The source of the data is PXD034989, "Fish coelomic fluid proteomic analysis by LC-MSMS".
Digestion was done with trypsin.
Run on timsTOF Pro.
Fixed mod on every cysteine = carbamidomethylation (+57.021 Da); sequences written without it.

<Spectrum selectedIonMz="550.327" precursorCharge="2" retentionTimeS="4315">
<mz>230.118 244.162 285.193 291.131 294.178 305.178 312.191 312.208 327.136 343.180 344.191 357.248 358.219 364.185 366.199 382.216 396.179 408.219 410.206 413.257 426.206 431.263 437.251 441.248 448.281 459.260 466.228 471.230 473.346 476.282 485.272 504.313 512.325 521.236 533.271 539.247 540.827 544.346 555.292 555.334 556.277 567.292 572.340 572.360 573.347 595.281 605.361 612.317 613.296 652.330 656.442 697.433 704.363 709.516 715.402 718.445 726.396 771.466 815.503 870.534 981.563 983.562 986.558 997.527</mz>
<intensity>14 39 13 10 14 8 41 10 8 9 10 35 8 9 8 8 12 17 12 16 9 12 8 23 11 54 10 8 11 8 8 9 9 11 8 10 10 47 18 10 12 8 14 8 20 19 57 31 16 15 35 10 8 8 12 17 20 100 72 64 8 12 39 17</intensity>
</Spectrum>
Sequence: IGNPLTFLPK (firm)
Elemental formula: C53H86N12O13
Monoisotopic mass: 1098.6437 Da
Cleavages seen: 7 of 9
Observed mass: 1098.639 Da
Identified fragments:
  815.503 y7+
  605.361 y5+
  459.260 internal PLTF
  312.191 internal PLT
  244.162 y2+
  986.558 y9+
  357.248 y3+
  718.445 y6+
  294.178 y5-H2O++
  572.340 internal PLTFL
  504.313 y4+
  485.272 y9-NH3++